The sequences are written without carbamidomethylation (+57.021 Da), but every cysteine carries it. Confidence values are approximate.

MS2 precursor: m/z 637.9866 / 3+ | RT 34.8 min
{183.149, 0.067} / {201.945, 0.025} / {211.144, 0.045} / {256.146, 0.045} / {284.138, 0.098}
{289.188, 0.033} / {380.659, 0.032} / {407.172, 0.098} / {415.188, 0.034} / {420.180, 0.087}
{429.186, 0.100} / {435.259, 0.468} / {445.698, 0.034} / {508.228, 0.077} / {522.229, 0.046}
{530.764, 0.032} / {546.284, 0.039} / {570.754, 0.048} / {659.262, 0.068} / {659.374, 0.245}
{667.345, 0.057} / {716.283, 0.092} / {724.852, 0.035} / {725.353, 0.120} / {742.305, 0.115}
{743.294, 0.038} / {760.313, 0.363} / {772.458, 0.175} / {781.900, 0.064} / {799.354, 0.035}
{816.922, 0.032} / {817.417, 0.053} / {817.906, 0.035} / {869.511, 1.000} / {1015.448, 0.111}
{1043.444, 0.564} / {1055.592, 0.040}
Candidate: DEREETPWPIIQEAAK [99%]
Explained intensity: 81%
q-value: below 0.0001
Source protein: Acyl-CoA dehydrogenase (acdA4, A0A0D8FTX5)
Protein positions: 35-50
Precursor neutral mass: 1910.938 Da
Peptide ends: one end was not made by the enzyme
Peak labels: int(PI-CO) 183.15, int(PI) 211.14, int(PW-CO) 256.15, int(PW) 284.14, y(3) 289.19, b(6)++ 380.66, b(7)-H2O++ 420.18, b(7)++ 429.19, y(8)++ 435.26, b(8)++ 522.23, y(5) 546.28, b(9)++ 570.75, b(5) 659.26, y(6) 659.37, b(6)-H2O 742.31, b(6) 760.31, y(7) 772.46, y(8) 869.51, a(8) 1015.45, b(8) 1043.44, y(9) 1055.59

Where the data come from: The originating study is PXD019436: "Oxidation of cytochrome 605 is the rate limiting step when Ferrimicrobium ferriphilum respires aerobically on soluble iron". This one is from Ferrimicrobium acidiphilum DSM 19497. The sample was digested using trypsin. Setup: Orbitrap Fusion, HCD.